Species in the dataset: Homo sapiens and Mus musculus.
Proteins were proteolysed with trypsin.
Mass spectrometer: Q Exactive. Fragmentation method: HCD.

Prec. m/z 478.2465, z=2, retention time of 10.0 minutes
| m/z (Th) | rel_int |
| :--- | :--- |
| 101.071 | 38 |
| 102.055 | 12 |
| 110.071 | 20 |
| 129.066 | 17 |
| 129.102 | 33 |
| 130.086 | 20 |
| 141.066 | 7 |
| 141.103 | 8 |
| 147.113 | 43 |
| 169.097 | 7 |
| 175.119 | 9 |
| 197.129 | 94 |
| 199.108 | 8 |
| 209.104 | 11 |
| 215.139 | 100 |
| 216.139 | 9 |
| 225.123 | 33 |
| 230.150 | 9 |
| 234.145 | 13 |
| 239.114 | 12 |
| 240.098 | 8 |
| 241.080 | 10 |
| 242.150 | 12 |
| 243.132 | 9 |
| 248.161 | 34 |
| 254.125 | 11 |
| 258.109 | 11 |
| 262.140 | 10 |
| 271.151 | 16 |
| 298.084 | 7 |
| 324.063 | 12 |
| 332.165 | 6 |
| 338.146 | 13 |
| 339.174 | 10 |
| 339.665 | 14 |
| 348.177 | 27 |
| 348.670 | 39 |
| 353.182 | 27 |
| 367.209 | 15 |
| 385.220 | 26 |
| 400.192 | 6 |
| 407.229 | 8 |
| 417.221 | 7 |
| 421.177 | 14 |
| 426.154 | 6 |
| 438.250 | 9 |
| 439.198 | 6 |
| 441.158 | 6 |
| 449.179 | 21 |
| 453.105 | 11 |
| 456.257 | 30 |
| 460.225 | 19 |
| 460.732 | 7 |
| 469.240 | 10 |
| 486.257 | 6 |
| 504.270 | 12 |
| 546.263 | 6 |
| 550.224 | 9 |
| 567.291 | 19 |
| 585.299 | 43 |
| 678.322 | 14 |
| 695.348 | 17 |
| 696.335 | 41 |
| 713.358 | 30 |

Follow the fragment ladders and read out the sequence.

Precursor m/z 478.2465 at 2+ works out to 954.478 Da neutral mass.

y series (read from the C-terminus; start 19.018, water plus a proton):
y1 147.113: +128.095 = K
y2 248.161: +101.048 = T
y3 385.220: +137.059 = H
y4 456.257: +71.037 = A
y5 585.299: +129.042 = E
y6 713.358: +128.059 = Q
Last y ion to MH+: 242.13 = a gap (could be E + L/I, or K + N, in either order)

From these steps alone: <242.13>QEAHTK.

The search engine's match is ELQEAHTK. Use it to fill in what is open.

242.13 = EL (calculated 242.127)
The whole peptide comes to 954.477 Da, against 954.478 measured.

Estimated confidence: almost certain, 99%
Matched peaks: 101.071 (Imm-Q), 102.055 (a1), 110.071 (Imm-H), 129.102 (y1-18), 130.086 (y1-17), 147.113 (y1), 209.104 (int AH), 215.139 (a2), 225.123 (b2-18), 230.150 (y2-18), 239.114 (int HT), 240.098 (int QE-18), 242.150 (int LQ), 243.132 (b2), 248.161 (y2), 258.109 (int QE), 338.146 (int EAH), 348.177 (y6-18^2+), 348.670 (y6-17^2+), 353.182 (b3-18), 367.209 (y3-18), 385.220 (y3), 438.250 (y4-18), 456.257 (y4), 469.240 (prec-18^2+), 567.291 (y5-18), 585.299 (y5), 695.348 (y6-18), 696.335 (y6-17), 713.358 (y6)